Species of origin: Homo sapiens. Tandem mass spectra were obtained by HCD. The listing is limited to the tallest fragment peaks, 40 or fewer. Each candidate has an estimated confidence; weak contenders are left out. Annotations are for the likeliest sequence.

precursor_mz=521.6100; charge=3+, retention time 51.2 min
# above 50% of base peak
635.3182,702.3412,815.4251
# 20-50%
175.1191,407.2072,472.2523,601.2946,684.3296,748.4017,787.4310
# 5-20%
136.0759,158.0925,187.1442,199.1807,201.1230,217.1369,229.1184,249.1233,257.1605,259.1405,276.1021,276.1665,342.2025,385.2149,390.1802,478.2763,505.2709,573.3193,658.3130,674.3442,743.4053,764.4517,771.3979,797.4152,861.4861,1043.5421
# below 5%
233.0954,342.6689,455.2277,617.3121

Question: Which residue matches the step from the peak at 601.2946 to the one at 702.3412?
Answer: The step is 101.0466; threonine (T) has residue mass 101.0477 and matches it.

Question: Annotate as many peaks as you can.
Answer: 158.0925 is y1-NH3, 175.1191 is y1, 201.1230 is int(LS), 229.1184 is int(ID), 233.0954 is int(MT), 259.1405 is y2-NH3, 276.1665 is y2, 342.2025 is int(LID), 342.6689 is b6-H2O 2+, 390.1802 is y3-NH3, 407.2072 is y3, 455.2277 is b4-NH3, 472.2523 is b4, 601.2946 is b5, 617.3121 is y5-H2O, 635.3182 is y5, 674.3442 is a6, 684.3296 is b6-H2O, 702.3412 is b6, 748.4017 is y6, 787.4310 is a7, 797.4152 is b7-H2O, 815.4251 is b7, 861.4861 is y7, 1043.5421 is b9

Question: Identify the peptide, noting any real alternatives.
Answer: RLSDETLIDIMTR
Chance of being right: 0.99

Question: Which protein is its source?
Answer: Hexokinase-1 (HK1, P19367), residues 30 to 42.

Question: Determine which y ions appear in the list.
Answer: y1, y2, y3, y5, y6 and y7.

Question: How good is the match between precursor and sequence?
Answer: From the calculated m/z, 521.6117, an error of -3.3 ppm follows.